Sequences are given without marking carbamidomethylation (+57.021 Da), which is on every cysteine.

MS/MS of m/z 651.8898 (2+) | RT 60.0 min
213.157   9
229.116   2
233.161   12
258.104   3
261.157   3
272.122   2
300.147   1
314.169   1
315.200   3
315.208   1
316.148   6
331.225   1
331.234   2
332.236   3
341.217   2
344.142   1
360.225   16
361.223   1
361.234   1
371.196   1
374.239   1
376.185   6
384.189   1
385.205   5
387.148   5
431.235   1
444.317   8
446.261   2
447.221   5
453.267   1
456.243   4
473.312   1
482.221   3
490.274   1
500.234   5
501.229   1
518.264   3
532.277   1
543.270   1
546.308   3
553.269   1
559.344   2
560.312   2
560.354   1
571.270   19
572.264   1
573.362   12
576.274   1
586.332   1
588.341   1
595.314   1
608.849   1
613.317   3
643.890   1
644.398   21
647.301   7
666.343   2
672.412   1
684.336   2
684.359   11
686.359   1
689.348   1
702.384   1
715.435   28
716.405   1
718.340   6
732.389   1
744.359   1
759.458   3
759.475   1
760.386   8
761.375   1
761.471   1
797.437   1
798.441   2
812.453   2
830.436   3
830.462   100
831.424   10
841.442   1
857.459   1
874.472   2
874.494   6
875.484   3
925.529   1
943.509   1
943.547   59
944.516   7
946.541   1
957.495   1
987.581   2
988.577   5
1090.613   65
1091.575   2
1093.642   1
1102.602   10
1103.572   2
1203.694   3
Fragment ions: 331.234 y3, 444.317 y4, 573.362 y5, 644.398 y6, 715.435 y7, 830.462 y8, 943.547 y9, 1090.613 y10, 1203.694 y11, 213.157 b2, 360.225 b3, 473.312 b4, 588.341 b5, 812.453 y8-H2O, 925.529 y9-H2O, 841.442 b8-H2O, 332.236 a3, 261.157 internal LF, 272.122 internal AAE, 314.169 internal AEL, 371.196 internal IDAA, 376.185 internal FID, 385.205 internal AAEL, 387.148 internal DAAE, 447.221 internal FIDA
Proposed sequence: VLFIDAAELAIK, 0.99
Monoisotopic mass: 1301.7595 Da
Precursor mass error: +4.3 ppm
Share of listed intensity explained: 63%
Cleavages seen: 9 of 11
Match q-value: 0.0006
Residues whose order the peaks leave open: A10-K12
Likely interfering peptide: SLDLDSIIAEVK/2 at m/z 651.86, with 316.148 b3, 446.261 y4, 559.344 y5, 759.458 y7, 857.459 b8, 1102.602 y10

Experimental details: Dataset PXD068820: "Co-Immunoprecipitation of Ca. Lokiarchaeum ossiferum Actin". The sample was sourced from Candidatus Lokiarchaeum ossiferum. Conditions of this sample: material: formaldehyde-crosslinked cell lysate; treatment: IgG beads (control); extract: immunoprecipitation, on-bead digest. enzyme=trypsin. MS instrument: timsTOF HT.